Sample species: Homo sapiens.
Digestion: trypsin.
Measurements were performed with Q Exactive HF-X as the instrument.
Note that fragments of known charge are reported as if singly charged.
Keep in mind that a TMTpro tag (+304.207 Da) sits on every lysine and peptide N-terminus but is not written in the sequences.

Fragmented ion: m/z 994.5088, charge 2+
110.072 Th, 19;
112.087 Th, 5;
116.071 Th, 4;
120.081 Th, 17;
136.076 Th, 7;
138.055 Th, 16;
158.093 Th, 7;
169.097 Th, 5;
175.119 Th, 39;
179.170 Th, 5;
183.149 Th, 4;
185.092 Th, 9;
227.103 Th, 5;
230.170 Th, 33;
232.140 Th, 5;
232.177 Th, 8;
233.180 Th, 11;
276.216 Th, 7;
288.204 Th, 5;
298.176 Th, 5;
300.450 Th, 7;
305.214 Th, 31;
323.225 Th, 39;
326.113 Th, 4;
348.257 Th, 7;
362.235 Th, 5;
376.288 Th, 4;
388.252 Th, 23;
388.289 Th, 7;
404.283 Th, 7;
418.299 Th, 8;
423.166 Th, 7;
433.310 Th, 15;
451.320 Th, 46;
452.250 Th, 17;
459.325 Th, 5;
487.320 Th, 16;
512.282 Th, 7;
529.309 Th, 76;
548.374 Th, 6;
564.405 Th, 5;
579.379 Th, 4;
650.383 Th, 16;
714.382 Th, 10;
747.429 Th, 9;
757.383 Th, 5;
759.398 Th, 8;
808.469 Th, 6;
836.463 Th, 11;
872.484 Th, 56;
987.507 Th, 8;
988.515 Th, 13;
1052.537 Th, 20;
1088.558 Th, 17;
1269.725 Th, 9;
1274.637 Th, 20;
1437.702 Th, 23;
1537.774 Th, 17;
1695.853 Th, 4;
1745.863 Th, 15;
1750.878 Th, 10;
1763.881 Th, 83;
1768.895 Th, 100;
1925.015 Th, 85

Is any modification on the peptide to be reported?
Yes (oxidation on M1).

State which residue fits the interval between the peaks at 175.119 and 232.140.
The step is 57.021; glycine (G) has residue mass 57.021 and matches it.

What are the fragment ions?
y1 +R 175.119
y2 +G 232.140
y5 +PSI 529.309
y7 +TE 759.398
y8 +I 872.484
y9 +D 987.507
y10 +T 1088.558
y11 +W 1274.637
y12 +Y 1437.702
b1 +M[+15.9949] 452.250
b3 +VY 714.382
y1-NH3 158.093
y5-NH3 512.282
b2-CH4SO 487.320
b3-CH4SO 650.383
b4-CH4SO 836.463
b6-CH4SO 1052.537
int(PSI) 298.176
imm R-NH3 112.087
imm Y 136.076
tag ion 305.214

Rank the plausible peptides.
M[+15.9949]VYWTDITEPSIGR
Match confidence: firm, 99%
Other contenders: none

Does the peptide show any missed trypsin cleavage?
Missed cleavages: none.

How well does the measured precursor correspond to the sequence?
A theoretical m/z of 994.5096 puts the error at -0.8 ppm.